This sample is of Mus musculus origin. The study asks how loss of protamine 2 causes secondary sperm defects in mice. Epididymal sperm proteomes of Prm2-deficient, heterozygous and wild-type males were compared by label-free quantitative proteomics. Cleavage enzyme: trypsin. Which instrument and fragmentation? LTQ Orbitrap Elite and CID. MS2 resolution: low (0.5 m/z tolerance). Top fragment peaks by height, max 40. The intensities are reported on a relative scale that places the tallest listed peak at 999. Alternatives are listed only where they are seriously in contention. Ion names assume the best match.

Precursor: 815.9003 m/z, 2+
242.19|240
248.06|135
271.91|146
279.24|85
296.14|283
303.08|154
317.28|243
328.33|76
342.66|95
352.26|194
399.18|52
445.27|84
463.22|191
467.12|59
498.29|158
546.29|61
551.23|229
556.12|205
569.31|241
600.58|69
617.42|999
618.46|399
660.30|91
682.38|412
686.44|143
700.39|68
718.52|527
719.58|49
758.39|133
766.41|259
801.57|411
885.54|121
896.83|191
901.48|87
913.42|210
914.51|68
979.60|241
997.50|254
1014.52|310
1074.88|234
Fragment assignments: y2 248.06; y4 463.22; y6 617.42; y7 718.52; b6 686.44; b8 913.42; b9 1014.52; y4-H2O 445.27; y6-NH3 600.58; y7-H2O 700.39; b9-NH3 997.50; y6 iso1 618.46; y7 iso1 719.58; b8 iso1 914.51
Best candidate: GEIQEENLTPGTNTK
Confidence in the match: probable, 90%
Mass error: +0.9 ppm
Cleavages seen: 5 of 14
Neutral mass: 1629.786 Da
Stretches of unproven order: G1-E6, N7-L8, P10-G11, T12-N13, T14-K15